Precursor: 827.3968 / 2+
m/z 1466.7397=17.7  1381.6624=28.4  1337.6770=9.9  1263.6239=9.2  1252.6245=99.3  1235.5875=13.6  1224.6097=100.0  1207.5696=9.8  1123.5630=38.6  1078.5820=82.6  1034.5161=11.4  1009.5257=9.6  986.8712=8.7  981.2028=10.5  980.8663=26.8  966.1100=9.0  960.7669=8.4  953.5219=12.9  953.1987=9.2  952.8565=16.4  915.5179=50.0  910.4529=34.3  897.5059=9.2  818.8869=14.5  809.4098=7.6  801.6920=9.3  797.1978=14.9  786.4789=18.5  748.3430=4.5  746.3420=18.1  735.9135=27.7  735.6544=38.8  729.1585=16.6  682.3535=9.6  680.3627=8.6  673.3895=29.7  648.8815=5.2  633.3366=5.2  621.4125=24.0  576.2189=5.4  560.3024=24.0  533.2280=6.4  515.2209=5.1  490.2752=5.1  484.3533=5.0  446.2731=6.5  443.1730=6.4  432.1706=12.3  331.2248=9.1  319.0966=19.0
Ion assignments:
560.3024  y5
673.3895  y6
786.4789  y7
915.5179  y8
1078.5820  y9
1252.6245  y10
1381.6624  y11
576.2189  b5
897.5059  y8-18
1235.5875  y10-17
818.8869  p-17^2
Leading candidate: TGNEC(pam)YELLNDLAK
How sure: 90%
Elemental formula: C70H112N18O26S; Calculated mass: 1652.7716 Da; Mass error: +4.5 ppm; Explained intensity: 38%; Bonds covered: 7 of 13; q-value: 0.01; Measured neutral mass: 1652.779 Da; Stretches of unproven order: T1-N3, N10-K14

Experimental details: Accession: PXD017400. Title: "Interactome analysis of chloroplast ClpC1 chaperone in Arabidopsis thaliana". Species of origin: Arabidopsis thaliana. Sample conditions: material: rosette leaf, StrepTactin affinity eluate. The proteins were cleaved with trypsin. Which instrument? Q Exactive.